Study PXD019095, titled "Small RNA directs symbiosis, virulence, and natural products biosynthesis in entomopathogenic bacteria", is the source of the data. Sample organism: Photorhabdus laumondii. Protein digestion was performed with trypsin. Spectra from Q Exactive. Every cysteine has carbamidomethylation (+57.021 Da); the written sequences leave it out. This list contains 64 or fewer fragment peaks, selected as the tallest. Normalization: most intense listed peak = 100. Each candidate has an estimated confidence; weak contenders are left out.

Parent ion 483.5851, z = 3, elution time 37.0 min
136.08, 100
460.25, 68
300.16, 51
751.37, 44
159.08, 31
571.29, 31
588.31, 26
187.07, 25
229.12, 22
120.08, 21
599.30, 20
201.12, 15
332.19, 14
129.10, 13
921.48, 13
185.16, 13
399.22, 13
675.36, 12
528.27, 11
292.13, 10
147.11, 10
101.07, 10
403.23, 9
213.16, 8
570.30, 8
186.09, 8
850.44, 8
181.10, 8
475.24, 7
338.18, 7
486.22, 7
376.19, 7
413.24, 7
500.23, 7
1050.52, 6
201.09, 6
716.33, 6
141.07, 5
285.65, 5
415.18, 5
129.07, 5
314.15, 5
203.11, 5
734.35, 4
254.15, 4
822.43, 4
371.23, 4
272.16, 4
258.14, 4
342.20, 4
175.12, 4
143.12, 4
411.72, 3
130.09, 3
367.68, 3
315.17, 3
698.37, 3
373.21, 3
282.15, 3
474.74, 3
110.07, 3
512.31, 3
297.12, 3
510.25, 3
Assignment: DAIVEAVYQGAGQK
Certainty: high, 99%
Molecular formula: C63H101N17O22
Calculated mass: 1447.7307 Da
Precursor error: +1.9 ppm
Intensity explained: 83%
Cleavages seen: 11 of 13
Protein: ABC transporter substrate-binding protein (GPY51_08030, A0A6L9JHH2)
Location: 320-333
Taxon: Photorhabdus laumondii
Fragment annotation: 136.08 -> imm(Y), 460.25 -> y(5), 300.16 -> b(3), 751.37 -> y(7), 159.08 -> a(2), 571.29 -> y(6)-NH3, 588.31 -> y(6), 187.07 -> b(2), 229.12 -> internal VE, 599.30 -> b(6), 201.12 -> internal VE-CO, 332.19 -> y(3), 129.10 -> y(1)-H2O, 921.48 -> y(9), 185.16 -> internal IV-CO, 399.22 -> b(4), 528.27 -> b(5), 292.13 -> internal YQ, 147.11 -> y(1), 101.07 -> imm(Q), 403.23 -> y(4), 213.16 -> internal IV, 186.09 -> internal QG, 850.44 -> y(8), 376.19 -> y(7)(2+), 413.24 -> internal AIVE, 1050.52 -> y(10), 201.09 -> internal EA, 129.07 -> internal GA, 314.15 -> internal QGAG, 734.35 -> y(7)-NH3, 371.23 -> a(4), 272.16 -> a(3), 258.14 -> y(2)-NH3, 342.20 -> internal IVE, 130.09 -> y(1)-NH3, 367.68 -> y(7)-NH3(2+), 315.17 -> y(3)-NH3, 698.37 -> b(7), 282.15 -> b(3)-H2O, 510.25 -> b(5)-H2O